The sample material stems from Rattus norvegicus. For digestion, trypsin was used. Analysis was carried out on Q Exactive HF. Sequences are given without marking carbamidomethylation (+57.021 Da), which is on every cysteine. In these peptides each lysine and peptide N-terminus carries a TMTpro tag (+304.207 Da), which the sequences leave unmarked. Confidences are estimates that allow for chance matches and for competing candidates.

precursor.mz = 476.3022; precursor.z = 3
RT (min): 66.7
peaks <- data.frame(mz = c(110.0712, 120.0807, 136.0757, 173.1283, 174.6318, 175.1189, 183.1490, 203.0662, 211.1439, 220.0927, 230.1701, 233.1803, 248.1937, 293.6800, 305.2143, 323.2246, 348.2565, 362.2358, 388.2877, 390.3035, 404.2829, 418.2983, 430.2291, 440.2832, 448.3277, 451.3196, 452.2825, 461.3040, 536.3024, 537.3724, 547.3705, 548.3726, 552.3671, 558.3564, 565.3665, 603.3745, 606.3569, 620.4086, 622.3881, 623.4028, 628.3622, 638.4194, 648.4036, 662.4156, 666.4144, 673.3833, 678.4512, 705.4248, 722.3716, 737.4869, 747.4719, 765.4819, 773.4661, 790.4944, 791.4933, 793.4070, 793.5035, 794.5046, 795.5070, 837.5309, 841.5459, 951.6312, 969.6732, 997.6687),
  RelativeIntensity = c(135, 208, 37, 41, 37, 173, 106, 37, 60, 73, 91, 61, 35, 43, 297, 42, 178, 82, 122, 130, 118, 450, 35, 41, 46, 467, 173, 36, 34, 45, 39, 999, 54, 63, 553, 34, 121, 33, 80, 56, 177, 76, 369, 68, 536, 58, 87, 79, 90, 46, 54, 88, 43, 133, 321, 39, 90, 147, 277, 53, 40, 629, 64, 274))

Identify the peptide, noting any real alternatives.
{"IFTVNPK": 0.99}

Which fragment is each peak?
imm(F) (120.0807); tag ion (305.2143); a1 (390.3035); b1 (418.2983); y1 (451.3196); a2 (537.3724); y2 (548.3726); b2 (565.3665); a3 (638.4194); b3-18 (648.4036); y3 (662.4156); b3 (666.4144); a4 (737.4869); b4-18 (747.4719); b4 (765.4819)

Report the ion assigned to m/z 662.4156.
The m/z 662.4156 peak is y3, meaning the last 3 residues (NPK), charge 1+.

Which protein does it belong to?
phosphatidate phosphatase (Lpin1, A6HAS6), residues 901 to 907 (not unique: other genes encoding it, 1).

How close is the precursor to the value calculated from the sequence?
theoretical_mz=476.3020; error=+0.5 ppm.

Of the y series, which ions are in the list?
y1, y2 and y3.